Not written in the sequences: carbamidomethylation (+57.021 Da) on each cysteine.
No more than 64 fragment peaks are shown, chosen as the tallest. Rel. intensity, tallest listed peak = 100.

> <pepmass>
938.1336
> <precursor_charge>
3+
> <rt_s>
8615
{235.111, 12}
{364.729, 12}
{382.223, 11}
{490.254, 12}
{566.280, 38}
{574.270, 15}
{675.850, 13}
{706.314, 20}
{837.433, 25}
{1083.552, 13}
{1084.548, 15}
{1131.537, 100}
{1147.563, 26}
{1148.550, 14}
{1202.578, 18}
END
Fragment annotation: {"235.111": "b2", "566.280": "y11²⁺", "706.314": "y6", "1131.537": "y11", "1202.578": "y12"}
Ranked matches:
1. YAETLFDILVAGGM[+15.9949]LAPGGTLADDVMR 0.60
Measured neutral mass: 2811.379 Da

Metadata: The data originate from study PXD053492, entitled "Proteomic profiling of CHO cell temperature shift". Species: Cricetulus griseus. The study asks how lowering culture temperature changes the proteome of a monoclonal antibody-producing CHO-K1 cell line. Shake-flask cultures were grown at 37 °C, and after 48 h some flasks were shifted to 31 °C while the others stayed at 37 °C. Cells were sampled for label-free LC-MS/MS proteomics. Recorded for this sample: strain: CHO-K1 (monoclonal antibody producing); material: cells; medium: SFM-II; treatment: temperature shift to 31 °C. The sample was digested using trypsin. Acquisition: HCD on Orbitrap Eclipse.